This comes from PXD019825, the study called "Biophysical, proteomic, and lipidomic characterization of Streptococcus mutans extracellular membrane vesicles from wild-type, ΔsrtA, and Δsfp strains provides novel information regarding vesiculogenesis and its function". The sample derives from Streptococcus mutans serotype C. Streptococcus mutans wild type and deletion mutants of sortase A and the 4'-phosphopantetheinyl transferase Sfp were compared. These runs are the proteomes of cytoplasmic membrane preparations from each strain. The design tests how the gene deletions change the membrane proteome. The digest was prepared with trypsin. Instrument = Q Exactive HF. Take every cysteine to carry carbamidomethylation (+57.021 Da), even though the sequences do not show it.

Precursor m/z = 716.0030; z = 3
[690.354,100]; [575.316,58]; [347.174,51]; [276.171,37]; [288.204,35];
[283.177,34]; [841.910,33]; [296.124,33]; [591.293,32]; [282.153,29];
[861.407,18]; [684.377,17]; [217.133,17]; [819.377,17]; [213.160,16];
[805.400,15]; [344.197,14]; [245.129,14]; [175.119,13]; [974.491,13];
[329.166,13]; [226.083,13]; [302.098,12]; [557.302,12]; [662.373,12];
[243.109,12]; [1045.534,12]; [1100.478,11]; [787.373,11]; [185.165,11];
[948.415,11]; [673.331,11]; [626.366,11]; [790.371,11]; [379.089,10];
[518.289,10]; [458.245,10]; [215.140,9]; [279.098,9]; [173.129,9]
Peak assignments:
ion	m/z
y2	296.124
y5	684.377
y9	1100.478
b3	347.174
b5	591.293
b6	690.354
y2-NH3	279.098
b3-CH4SO	283.177
b3-H2O	329.166
b6-CH4SO	626.366
b6-NH3	673.331
b7-NH3	787.373
int DDA	302.098
int PFV	344.197
Putative peptide: KAM(+15.99)PFVNQNDDDAFKIYN, 90%
Molecular formula: C95H140N24O31S | Monoisotopic mass: 2144.9837 Da | Matched intensity: 44% | Backbone bonds with an ion: 6 of 17 | Precursor neutral mass: 2144.987 Da | Order not fixed by the main ion series: K1-M3, P4-F5, N7-N9, D10-A13, F14-I16, Y17-N18